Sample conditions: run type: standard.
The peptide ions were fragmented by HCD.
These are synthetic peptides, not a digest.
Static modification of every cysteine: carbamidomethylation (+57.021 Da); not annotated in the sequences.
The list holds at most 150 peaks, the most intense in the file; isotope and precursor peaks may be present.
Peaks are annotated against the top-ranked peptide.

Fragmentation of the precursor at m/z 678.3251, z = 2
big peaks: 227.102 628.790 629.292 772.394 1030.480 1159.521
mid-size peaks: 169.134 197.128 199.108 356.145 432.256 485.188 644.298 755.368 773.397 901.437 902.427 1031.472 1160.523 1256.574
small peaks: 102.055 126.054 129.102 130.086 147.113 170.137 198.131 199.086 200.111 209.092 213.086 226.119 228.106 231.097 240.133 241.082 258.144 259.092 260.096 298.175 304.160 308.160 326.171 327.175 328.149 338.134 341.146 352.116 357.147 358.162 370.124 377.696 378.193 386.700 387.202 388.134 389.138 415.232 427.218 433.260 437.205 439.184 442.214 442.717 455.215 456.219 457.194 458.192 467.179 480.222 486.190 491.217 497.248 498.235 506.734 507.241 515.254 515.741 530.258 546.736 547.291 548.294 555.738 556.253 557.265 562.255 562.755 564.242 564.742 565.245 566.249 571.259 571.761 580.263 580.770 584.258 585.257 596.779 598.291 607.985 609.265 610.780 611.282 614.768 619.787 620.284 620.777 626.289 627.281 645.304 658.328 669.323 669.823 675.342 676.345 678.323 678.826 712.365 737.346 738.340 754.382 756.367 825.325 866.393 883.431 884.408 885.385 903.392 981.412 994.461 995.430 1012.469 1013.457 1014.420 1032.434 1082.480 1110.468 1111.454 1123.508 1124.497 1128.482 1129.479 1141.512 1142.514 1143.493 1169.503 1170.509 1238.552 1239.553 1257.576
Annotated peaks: 147.11 y1 +K, 432.26 y3 +RE, 675.34 y5 +QD, 772.39 y6 +P, 386.70 y6++, 901.44 y7 +E, 1030.48 y8 +E, 515.74 y8++, 1159.52 y9 +E, 580.26 y9++, 1256.57 y10 +P, 628.79 y10++, 197.13 b2 +VP, 326.17 b3 +E, 455.22 b4 +E, 584.26 b5 +E, 129.10 y1-H2O, 130.09 y1-NH3, 258.14 y2-H2O, 415.23 y3-NH3, 530.26 y4-NH3, 754.38 y6-H2O, 755.37 y6-NH3, 377.70 y6-H2O++, 883.43 y7-H2O, 884.41 y7-NH3, 442.21 y7-H2O++, 1012.47 y8-H2O, 1013.46 y8-NH3, 506.73 y8-H2O++, 1141.51 y9-H2O, 571.26 y9-H2O++, 1239.55 y10-NH3, 619.79 y10-H2O++, 620.28 y10-NH3++, 308.16 b3-H2O, 437.21 b4-H2O, 169.13 a2, 298.18 a3, 427.22 a4, 669.32 precursor-H2O++, 678.32 precursor++, 199.11 int(PE-CO), 209.09 int(PE-H2O), 226.12 int(PQ), 227.10 int(PE), 231.10 int(EE-CO), 241.08 int(EE-H2O), 259.09 int(EE), 338.13 int(PEE-H2O), 341.15 int(PQD), 356.15 int(PEE), 370.12 int(EEE-H2O), 388.13 int(EEE), 485.19 int(PEEE), 497.25 int(PQDR), 626.29 int(PQDRE), 102.06 imm E, 170.14 a2 M+1, 198.13 b2 M+1, 200.11 int(PE-CO) M+1, 228.11 int(PE) M+1, 260.10 int(EE) M+1, 327.18 b3 M+1, 357.15 int(PEE) M+1, 387.20 y6++ M+1, 389.14 int(EEE) M+1, 433.26 y3 M+1, 442.72 y7-H2O++ M+1, 456.22 b4 M+1, 486.19 int(PEEE) M+1, 571.76 y9-H2O++ M+1, 580.77 y9++ M+1, 585.26 b5 M+1, 629.29 y10++ M+1, 669.82 precursor-H2O++ M+1, 676.35 y5 M+1, 678.83 precursor++ M+1, 756.37 y6-NH3 M+1, 773.40 y6 M+1, 1142.51 y9-H2O M+1, 1160.52 y9 M+1, 1257.58 y10 M+1
Match: VPEEEPQDREK (confidence 0.99)
Molecular formula: C56H90N16O23; Precursor mass error: -0.6 ppm; Matched intensity: 83%; Cleavages seen: 8 of 10; Measured neutral mass: 1354.636 Da